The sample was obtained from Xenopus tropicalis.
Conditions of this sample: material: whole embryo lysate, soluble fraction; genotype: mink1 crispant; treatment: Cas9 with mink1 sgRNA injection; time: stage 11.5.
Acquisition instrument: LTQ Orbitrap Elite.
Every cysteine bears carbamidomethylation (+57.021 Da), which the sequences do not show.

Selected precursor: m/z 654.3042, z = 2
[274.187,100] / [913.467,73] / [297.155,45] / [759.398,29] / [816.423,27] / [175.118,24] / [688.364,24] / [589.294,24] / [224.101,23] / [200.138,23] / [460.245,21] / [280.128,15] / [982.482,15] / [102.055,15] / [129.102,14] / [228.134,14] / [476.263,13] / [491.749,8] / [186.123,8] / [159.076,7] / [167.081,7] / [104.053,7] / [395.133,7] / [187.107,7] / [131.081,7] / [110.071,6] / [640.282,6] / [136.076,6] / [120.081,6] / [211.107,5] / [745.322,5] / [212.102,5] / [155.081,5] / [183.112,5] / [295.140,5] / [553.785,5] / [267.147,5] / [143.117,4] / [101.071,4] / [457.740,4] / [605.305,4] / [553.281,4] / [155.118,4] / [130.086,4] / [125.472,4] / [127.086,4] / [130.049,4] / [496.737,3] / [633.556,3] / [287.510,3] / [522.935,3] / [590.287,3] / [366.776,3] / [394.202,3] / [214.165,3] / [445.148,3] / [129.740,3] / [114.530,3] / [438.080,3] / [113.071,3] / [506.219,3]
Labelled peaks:
175.118 → y1 +R
274.187 → y2 +V
460.245 → y4 +AD
589.294 → y5 +E
688.364 → y6 +V
759.398 → y7 +A
816.423 → y8 +G
913.467 → y9 +P
228.134 → b2 +NL
395.133 → b3 +S(ph)
982.482 → y10-H3PO4
491.749 → y10-H3PO4(2+)
211.107 → b2-NH3
297.155 → b3-H3PO4
394.202 → b4-H3PO4
200.138 → a2
605.305 → p-H3PO4(2+)
127.086 → internal PG-CO
155.081 → internal PG
102.055 → imm(E)
590.287 → y5 13C
Interpretation: NLS(ph)PGAVEADVR
Assignment confidence: confident, 99%
Lower-ranked matches: none
Modifications: phosphorylation on S3; Molecular formula: C51H87N16O22P; Monoisotopic mass: 1306.5918 Da